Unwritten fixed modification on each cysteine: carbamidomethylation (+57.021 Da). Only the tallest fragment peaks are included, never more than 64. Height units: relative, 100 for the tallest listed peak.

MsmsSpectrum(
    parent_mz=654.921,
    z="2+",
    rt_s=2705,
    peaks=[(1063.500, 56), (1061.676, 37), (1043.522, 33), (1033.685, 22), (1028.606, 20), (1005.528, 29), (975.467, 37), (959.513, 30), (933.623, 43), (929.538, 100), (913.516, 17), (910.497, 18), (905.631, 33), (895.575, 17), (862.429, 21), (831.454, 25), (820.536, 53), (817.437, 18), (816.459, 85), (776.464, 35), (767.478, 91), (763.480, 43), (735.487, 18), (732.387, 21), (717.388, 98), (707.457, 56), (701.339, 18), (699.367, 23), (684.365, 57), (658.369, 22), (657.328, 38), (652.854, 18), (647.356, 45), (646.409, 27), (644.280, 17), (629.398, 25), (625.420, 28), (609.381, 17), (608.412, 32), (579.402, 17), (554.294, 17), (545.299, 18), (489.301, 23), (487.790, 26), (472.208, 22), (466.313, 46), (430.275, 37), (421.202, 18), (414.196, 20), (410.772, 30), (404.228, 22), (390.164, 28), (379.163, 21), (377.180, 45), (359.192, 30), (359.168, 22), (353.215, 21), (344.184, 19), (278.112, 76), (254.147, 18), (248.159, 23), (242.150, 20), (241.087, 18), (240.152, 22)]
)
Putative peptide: RPLVLQLLQTK (99%)
Molecular formula: C60H109N17O15
Monoisotopic mass: 1307.8289 Da
Share of listed intensity explained: 21%
Cleavages seen: 6 of 10
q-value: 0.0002
Measured neutral mass: 1307.827 Da
Ions assigned: 707.46 (b6), 820.54 (b7), 466.31 (b4), 933.62 (b8), 1061.68 (b9), 905.63 (a8), 359.19 (y3-NH3), 410.77 (b7(2+)), 646.41 (precursor-NH3(2+)), 489.30 (y4), 248.16 (y2), 1033.69 (a9), 579.40 (b5)
Another precursor seems to contribute: YNVLVATDVVGR, 2+, precursor 653.36. Ions: 278.11 (b2), 377.18 (b3), 430.28 (y4), 545.30 (y5), 717.39 (y7), 816.46 (y8), 929.54 (y9), 1028.61 (y10)

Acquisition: Sample species: Arabidopsis thaliana. Recorded for this sample: extract: IgG bead affinity purification, in-gel tryptic digest. The digestion used trypsin. Source instrument: maXis.